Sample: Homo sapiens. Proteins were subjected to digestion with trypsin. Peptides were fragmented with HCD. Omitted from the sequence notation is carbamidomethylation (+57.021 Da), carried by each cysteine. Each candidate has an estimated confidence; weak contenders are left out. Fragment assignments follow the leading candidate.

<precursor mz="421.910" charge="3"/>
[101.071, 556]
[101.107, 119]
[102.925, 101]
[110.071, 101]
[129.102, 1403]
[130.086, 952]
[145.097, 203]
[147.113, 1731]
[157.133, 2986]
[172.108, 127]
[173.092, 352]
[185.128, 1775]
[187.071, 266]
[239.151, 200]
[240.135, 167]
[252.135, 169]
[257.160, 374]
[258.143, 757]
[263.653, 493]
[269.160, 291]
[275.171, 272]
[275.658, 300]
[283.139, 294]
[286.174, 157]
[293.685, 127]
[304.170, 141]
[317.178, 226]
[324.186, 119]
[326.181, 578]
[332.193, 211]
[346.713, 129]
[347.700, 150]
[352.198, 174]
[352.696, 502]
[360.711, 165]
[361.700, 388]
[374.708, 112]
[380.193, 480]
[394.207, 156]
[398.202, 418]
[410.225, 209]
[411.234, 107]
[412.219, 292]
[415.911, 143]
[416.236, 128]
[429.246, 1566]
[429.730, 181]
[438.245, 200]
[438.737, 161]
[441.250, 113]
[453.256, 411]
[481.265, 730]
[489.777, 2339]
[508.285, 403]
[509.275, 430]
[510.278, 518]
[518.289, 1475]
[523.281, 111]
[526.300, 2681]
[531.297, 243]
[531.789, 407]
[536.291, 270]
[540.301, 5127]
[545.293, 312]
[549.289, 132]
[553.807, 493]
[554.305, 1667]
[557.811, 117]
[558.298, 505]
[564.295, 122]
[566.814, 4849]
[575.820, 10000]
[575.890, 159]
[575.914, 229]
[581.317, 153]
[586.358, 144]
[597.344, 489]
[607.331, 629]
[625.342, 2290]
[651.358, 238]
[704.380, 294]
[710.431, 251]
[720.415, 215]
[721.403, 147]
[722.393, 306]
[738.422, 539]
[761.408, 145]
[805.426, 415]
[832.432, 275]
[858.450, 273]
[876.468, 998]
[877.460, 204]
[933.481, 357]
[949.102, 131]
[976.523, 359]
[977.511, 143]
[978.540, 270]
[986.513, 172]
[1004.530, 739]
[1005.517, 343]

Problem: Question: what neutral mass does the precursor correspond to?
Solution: Result 1262.708 Da; calc: (m/z − 1.00728) × 3.

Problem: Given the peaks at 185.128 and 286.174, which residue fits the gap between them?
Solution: A gap of 101.046 fits threonine (T), residue mass 101.048.

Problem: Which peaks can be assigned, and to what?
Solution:
- y1, 147.113
- y2, 275.171
- y3, 332.193
- y4, 429.246
- y5, 526.300
- y5 2+, 263.653
- y6, 597.344
- y9 2+, 441.250
- y10, 978.540
- y10 2+, 489.777
- y11 2+, 540.301
- y12 2+, 575.820
- b2, 185.128
- b3, 286.174
- b8, 738.422
- y1-H2O, 129.102
- y1-NH3, 130.086
- y2-H2O, 257.160
- y2-NH3, 258.143
- y4-H2O, 411.234
- y4-NH3, 412.219
- y5-NH3, 509.275
- y7-NH3 2+, 326.181
- y10-NH3 2+, 481.265
- y11-H2O 2+, 531.297
- y11-NH3 2+, 531.789
- y12-H2O 2+, 566.814
- b8-H2O, 720.415
- b8-NH3, 721.403
- b8-H2O 2+, 360.711
- a2, 157.133
- a8, 710.431
- precursor-H2O 3+, 415.911
- precursor-NH3 3+, 416.236
- int. AT-CO, 145.097
- int. AT, 173.092
- int. AAP, 240.135
- int. PPG, 252.135
- int. PGQ, 283.139
- int. PPGQ, 380.193
- int. PRGAA, 453.256
- imm. Q, 101.071
- imm. K, 101.107

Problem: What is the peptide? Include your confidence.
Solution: IATPRGAAPPGQK
Probability: 99%
Other contenders: none close

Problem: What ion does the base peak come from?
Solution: The ion observed at m/z 575.820 is y12 2+. It represents the last 12 residues (ATPRGAAPPGQK), charge 2+.

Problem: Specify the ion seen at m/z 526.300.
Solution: m/z 526.300 is assigned as y5, that is, the last 5 residues (PPGQK), charge 1+.

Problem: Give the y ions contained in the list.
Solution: y1, y2, y3, y4, y5, y6, y9, y10, y11 and y12.